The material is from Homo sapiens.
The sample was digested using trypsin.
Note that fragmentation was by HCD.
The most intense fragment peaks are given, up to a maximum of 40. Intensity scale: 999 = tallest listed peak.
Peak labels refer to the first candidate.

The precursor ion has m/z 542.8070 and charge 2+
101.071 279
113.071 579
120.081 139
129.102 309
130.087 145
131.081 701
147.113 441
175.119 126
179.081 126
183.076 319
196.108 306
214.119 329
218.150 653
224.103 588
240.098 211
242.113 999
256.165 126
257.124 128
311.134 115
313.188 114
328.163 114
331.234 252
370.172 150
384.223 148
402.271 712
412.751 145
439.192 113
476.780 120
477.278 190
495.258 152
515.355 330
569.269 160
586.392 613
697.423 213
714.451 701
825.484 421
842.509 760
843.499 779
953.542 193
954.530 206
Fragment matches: y(1) (147.113) | y(2) (218.150) | y(3) (331.234) | y(4) (402.271) | y(5) (515.355) | y(6) (586.392) | y(7) (714.451) | y(8) (842.509) | y(1)-H2O (129.102) | y(1)-NH3 (130.087) | y(7)-NH3 (697.423) | y(8)-NH3 (825.484) | y(9)-NH3 (953.542) | y(9)-NH3^2 (477.278) | int(AIA) (256.165) | int(QQ) (257.124) | int(QAI) (313.188) | int(QQA) (328.163) | int(QAIA) (384.223) | imm. Q (101.071)
Possible peptides:
1. [Carbamyl]-AQQQAIALAK	almost certain
PTMs: carbamylation on the N-terminus | Theoretical neutral mass: 1083.6037 Da | Protein match: Thyroglobulin (TG, P01266) | Residues: 2429-2438 | Organism: Homo sapiens | Neutral mass: 1083.599 Da